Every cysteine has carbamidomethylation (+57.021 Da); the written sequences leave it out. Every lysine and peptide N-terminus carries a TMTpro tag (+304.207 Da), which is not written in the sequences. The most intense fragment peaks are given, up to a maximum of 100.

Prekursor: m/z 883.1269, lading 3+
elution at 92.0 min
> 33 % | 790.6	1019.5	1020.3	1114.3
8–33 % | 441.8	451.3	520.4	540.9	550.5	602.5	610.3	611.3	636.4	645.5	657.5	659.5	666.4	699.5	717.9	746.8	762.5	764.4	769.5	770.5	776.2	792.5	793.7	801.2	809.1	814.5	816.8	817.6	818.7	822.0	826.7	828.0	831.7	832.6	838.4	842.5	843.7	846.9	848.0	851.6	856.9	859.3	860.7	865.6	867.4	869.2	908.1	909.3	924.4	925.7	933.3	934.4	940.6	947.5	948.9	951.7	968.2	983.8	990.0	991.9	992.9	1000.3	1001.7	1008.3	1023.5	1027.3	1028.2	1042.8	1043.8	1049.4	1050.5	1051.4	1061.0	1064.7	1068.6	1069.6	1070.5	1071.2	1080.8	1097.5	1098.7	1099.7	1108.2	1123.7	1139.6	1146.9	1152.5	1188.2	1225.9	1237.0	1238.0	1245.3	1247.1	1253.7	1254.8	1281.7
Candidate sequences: {"EAMQCVEELNAQGLLHVFVR": "confident"}
Modified residues: only the fixed ones
Formula: C109[13C]7H188N30[15N]2O34S2
Precursor error: +0.2 ppm
Explained intensity: 22%
Bond coverage: 13 of 19
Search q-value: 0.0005
Protein: Eukaryotic translation initiation factor 4 gamma 3 (EIF4G3, O43432)
Taxon: Homo sapiens
Residues the ladder does not order: E1-M3, E8-L9, G13-L14, F18-R20
Annotated peaks: 1114.3 b17++, 790.6 b11++, 657.5 y5, 1064.7 b16++, 865.6 y7-H2O, 940.6 y8, 924.4 b5, 764.4 b4, 1023.5 b6, 1253.7 y11, 770.5 y6, 1139.6 y10, 520.4 y4, 1068.6 y9, 636.4 b3, 1254.8 y11 13C, 1152.5 b7

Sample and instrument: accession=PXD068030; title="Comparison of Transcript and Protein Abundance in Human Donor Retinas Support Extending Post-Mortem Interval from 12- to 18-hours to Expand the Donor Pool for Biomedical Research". The sample is from Homo sapiens. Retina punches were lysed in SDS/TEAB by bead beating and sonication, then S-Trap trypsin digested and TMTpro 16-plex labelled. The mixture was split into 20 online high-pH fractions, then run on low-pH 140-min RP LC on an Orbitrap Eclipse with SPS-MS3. Cleavage enzyme: trypsin. Fragmentation was carried out by CID, with Orbitrap Eclipse as the instrument. Expect fragment mass errors of up to 0.5 m/z.